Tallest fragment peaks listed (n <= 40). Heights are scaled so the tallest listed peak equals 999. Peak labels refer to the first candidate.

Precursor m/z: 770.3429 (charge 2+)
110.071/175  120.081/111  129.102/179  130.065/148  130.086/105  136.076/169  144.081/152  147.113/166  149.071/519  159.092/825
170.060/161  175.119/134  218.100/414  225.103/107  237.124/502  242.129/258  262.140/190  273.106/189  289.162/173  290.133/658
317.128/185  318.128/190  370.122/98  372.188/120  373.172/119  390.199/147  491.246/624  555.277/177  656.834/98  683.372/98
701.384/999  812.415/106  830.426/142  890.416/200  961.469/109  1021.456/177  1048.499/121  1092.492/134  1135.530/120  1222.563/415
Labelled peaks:
y1 +K: 147.113
y2 +D: 262.140
y3 +Q: 390.199
y4 +T: 491.246
y6 +PI: 701.384
y7 +E: 830.426
y8 +M: 961.469
y9 +S: 1048.499
y10 +S: 1135.530
y11 +S: 1222.563
b2 +WM: 318.128
y1-H2O: 129.102
y1-NH3: 130.086
y3-H2O: 372.188
y3-NH3: 373.172
y6-H2O: 683.372
y7-H2O: 812.415
a2: 290.133
int(PITQD): 555.277
immonium W: 159.092
Match: WMSSSMEPITQDK (99%)
Modifications: none; Calculated mass: 1538.6745 Da; Precursor error: -2.1 ppm; Share of listed intensity explained: 58%; Protein: Neurofascin (NFASC, O94856); Residues: 175-187; Precursor neutral mass: 1538.671 Da

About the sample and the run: Taxonomy: Homo sapiens. Recorded for this sample: clinical group: histologically normal; time: adult; material: frontal cortex; extract: basic reversed-phase peptide fractionation; method: basic reversed-phase fractionation, LTQ Orbitrap Elite; fraction: 11. Precursors were fragmented using HCD.